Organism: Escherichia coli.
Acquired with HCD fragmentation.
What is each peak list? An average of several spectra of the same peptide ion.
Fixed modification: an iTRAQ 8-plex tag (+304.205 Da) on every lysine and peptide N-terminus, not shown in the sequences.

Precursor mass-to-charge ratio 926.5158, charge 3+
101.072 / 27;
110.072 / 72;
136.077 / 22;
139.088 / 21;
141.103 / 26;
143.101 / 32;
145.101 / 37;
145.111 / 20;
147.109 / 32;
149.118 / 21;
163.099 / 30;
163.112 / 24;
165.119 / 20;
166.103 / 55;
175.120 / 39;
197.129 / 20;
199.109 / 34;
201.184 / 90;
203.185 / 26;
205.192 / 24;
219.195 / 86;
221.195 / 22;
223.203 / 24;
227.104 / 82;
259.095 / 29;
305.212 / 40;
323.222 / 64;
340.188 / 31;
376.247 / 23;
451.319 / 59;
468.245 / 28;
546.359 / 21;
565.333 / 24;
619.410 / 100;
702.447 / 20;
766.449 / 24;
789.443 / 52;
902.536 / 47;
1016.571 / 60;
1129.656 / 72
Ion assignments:
mz,ion
619.410,y3
1129.656,b8
1016.571,b7
451.319,y1
789.443,b5
902.536,b6
305.212,cleaved tag
340.188,internal LPE
468.245,internal PELQ
101.072,imm Q
766.449,y4
376.247,b1
546.359,b3
702.447,y4-CH4SO
First choice: AGLNEINLPELQAGSSIM(ox)PAK
Conf.: fairly high
Other candidates: nothing close
Molecular formula: C107[13C]14H205N31[15N]2O38S
From protein: Aspartate ammonia-lyase (aspA, P0AC38)
Taxon: Escherichia coli
Stretches of unproven order: G2-L3, N4-E5, P9-I17, P19-A20